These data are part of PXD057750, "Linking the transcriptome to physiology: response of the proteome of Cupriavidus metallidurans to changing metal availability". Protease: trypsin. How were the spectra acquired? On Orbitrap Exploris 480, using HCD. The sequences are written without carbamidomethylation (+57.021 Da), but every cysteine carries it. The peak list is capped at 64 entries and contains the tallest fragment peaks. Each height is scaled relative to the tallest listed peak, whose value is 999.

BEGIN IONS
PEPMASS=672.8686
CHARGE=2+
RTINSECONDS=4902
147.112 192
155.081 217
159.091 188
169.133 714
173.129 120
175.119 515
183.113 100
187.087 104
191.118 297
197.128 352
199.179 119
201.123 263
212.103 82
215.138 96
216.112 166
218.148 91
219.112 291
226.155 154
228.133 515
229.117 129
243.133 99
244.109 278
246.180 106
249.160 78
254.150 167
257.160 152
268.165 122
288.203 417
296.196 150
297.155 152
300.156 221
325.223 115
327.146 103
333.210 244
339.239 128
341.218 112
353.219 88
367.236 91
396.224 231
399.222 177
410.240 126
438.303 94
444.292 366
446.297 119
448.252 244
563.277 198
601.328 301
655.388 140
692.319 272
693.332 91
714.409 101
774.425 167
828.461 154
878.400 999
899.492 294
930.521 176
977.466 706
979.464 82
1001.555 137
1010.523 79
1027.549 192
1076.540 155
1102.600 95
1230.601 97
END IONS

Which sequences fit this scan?
AFVQANLPTDIR, 99%

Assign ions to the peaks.
175.119 [y1] | 191.118 [a2] | 219.112 [b2] | 288.203 [y2] | 601.328 [y5] | 714.409 [y6] | 828.461 [y7] | 899.492 [y8] | 1010.523 [y9-NH3] | 1027.549 [y9]
Likely co-fragmented peptide: LGPVVWEDSVSR [z=2] - 268.165 [b3] | 448.252 [y4] | 563.277 [y5] | 692.319 [y6] | 878.400 [y7] | 977.466 [y8] | 1076.540 [y9] | 1230.601 [y11]